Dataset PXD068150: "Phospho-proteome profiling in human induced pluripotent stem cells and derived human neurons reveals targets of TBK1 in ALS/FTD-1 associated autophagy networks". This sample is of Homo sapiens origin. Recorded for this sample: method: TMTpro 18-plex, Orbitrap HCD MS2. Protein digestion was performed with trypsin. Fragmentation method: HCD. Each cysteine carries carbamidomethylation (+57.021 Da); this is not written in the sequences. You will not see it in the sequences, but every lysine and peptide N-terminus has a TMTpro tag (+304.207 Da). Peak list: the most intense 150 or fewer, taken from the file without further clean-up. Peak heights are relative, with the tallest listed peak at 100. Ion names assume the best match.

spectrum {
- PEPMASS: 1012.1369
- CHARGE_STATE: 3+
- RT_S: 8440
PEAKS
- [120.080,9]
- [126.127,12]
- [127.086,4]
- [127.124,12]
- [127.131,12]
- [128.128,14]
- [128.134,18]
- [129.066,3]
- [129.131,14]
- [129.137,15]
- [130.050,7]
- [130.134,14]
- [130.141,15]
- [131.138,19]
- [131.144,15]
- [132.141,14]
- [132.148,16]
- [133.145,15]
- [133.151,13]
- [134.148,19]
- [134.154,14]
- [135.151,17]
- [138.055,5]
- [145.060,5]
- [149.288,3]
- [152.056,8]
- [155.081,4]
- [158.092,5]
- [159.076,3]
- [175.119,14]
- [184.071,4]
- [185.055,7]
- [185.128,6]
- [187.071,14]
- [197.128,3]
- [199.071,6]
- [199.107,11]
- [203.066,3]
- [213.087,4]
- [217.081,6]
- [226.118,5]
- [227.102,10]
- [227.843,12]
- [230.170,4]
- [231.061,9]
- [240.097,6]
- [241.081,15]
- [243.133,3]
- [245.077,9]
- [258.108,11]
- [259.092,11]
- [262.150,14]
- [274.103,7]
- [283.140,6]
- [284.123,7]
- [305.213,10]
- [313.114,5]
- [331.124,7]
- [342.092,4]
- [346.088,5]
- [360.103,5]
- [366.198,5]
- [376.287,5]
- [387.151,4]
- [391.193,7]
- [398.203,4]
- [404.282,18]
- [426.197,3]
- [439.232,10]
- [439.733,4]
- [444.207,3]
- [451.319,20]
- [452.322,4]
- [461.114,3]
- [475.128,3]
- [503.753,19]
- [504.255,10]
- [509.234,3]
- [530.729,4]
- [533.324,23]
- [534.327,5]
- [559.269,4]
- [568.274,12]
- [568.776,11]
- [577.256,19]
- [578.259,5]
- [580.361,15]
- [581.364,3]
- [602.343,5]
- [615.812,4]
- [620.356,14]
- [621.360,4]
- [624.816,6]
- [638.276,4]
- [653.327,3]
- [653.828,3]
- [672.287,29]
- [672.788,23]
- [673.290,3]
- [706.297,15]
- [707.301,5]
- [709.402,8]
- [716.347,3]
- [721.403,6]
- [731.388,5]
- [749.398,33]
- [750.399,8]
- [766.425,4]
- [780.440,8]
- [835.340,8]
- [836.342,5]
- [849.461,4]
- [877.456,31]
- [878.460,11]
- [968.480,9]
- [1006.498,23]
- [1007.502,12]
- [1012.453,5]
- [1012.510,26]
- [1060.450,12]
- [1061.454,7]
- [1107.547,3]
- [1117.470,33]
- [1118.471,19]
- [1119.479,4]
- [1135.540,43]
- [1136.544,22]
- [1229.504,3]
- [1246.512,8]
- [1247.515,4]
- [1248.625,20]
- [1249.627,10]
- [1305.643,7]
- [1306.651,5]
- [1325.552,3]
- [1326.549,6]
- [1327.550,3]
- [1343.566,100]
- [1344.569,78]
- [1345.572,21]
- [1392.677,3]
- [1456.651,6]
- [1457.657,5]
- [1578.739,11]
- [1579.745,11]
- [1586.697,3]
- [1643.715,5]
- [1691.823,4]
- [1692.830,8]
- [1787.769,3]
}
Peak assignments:
mz,ion
175.119,y1+ +R
262.150,y2+ +S
391.193,y3+ +E
577.256,y5+ +GE
706.297,y6+ +E
835.340,y7+ +E
1060.450,y9+ +PQ
530.729,y9++
1117.470,y10+ +G
1246.512,y11+ +E
1343.566,y12+ +P
672.287,y12++
1456.651,y13+ +I
404.282,b1+ +V
533.324,b2+ +E
620.356,b3+ +S
749.398,b4+ +E
877.456,b5+ +Q
1006.498,b6+ +E
1135.540,b7+ +E
1248.625,b8+ +L
1305.643,b9+ +G
1392.677,b10+ +S
1578.739,b12+ +GE
1691.823,b13+ +I
158.092,y1-NH3+
1325.552,y12-H2O+
1326.549,y12-NH3+
602.343,b3-H2O+
731.388,b4-H2O+
376.287,a1+
721.403,a4+
849.461,a5+
1107.547,a7+
127.086,int. GP-CO
145.060,int. GS
155.081,int. GP
159.076,int. GE-CO
187.071,int. GE
199.071,int. ES-H2O
199.107,int. PE-CO
217.081,int. ES
226.118,int. PQ
227.102,int. PE
240.097,int. EQ-H2O
241.081,int. EE-H2O
243.133,int. EL
258.108,int. EQ
259.092,int. EE
274.103,int. SGE
283.140,int. GPQ
284.123,int. PEG
331.124,int. GSGE
387.151,int. EQE
509.234,int. PEGPQ
638.276,int. PEGPQE
305.213,intact tag
126.127,tag reporter
127.124,tag reporter
127.131,tag reporter
128.128,tag reporter
128.134,tag reporter
129.131,tag reporter
129.137,tag reporter
130.134,tag reporter
130.141,tag reporter
131.138,tag reporter
131.144,tag reporter
132.141,tag reporter
132.148,tag reporter
133.145,tag reporter
133.151,tag reporter
134.148,tag reporter
134.154,tag reporter
135.151,tag reporter
534.327,b2+ 13C
578.259,y5+ 13C
621.360,b3+ 13C
672.788,y12++ 13C
673.290,y12++ 13C2
707.301,y6+ 13C
750.399,b4+ 13C
836.342,y7+ 13C
878.460,b5+ 13C
1007.502,b6+ 13C
1061.454,y9+ 13C
1118.471,y10+ 13C
1119.479,y10+ 13C2
1136.544,b7+ 13C
1247.515,y11+ 13C
1249.627,b8+ 13C
1306.651,b9+ 13C
1327.550,y12-NH3+ 13C
1344.569,y12+ 13C
1345.572,y12+ 13C2
1457.657,y13+ 13C
1579.745,b12+ 13C
1692.830,b13+ 13C
Best hit: VESEQEELGSGEIPEGPQEEGEESR
Assignment confidence: 99%
Other candidates: none found
Modified residues: only the fixed ones
Elemental formula: C118[13C]7H197N31[15N]2O54
Monoisotopic mass: 3033.3859 Da
Precursor mass error: +1.0 ppm
Backbone bonds with an ion: 21 of 24
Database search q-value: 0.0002
Protein: Nestin (NES, P48681)
Location: 1259-1283
Observed mass: 3033.389 Da